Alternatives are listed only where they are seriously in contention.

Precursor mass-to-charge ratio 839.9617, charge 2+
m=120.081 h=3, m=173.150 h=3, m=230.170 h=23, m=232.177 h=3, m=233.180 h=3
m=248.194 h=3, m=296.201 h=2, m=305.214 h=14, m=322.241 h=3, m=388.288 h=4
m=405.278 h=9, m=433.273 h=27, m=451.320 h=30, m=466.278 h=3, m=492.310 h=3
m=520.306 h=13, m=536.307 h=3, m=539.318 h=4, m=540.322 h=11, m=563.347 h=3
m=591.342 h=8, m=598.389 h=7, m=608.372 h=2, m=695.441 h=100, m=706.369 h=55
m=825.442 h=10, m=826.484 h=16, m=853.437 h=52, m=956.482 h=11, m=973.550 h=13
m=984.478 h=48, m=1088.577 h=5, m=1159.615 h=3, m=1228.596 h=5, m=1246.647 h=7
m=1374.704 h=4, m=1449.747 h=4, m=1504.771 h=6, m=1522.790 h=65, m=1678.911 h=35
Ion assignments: {"451.320": "y1 +K[TMTpro]", "598.389": "y2 +F", "695.441": "y3 +P", "826.484": "y4 +M", "973.550": "y5 +F", "1088.577": "y6 +D", "1159.615": "y7 +A", "1246.647": "y8 +S", "433.273": "b1 +[TMTpro]-Q", "520.306": "b2 +S", "591.342": "b3 +A", "706.369": "b4 +D", "853.437": "b5 +F", "984.478": "b6 +M", "1228.596": "b8 +PF", "405.278": "a1", "492.310": "a2", "563.347": "a3", "825.442": "a5", "956.482": "a6", "1678.911": "precursor", "120.081": "F immonium", "305.214": "whole tag"}
Potential peptides:
* [TMTpro]-QSADFMPFK[TMTpro] (very high, 99%)
Modified residues: a TMTpro tag on the N-terminus and a TMTpro tag on K9 | Molecular formula: C65[13C]14H121N13[15N]4O20S | Precursor mass error: +2.6 ppm | Intensity explained: 77% | Taxon: Python bivittatus | Observed mass: 1677.909 Da

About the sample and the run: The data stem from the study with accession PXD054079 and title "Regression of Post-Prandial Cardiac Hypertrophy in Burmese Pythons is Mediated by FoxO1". Organism of origin: Python bivittatus. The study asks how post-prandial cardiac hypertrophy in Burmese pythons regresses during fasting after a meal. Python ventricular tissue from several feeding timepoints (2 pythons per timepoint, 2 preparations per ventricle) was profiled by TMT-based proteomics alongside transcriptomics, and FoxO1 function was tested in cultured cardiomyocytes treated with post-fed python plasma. Recorded for this sample: material: heart ventricle tissue; mixed: pooled feeding timepoints (TMT multiplex). The digest was prepared with trypsin. For these measurements the instrument was Q Exactive HF-X. Charge deconvolution was applied to those fragments whose charge was readable.